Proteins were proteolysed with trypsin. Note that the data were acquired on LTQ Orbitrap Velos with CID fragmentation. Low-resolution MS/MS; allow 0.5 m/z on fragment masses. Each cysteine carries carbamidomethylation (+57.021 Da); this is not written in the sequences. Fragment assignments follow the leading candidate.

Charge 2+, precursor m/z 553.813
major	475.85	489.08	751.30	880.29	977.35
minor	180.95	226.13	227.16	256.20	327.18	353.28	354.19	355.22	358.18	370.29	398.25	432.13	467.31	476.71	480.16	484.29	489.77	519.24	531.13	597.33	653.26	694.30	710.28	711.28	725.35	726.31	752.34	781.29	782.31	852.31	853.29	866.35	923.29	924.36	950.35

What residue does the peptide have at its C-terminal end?
Residue: arginine (R).

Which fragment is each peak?
256.20	y2
355.22	y3
475.85	y8^2+
484.29	y4
597.33	y5
725.35	y6
726.31	y6 isotope

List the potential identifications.
1. GVPQQIEVAR(+10.01) (prob. 99%)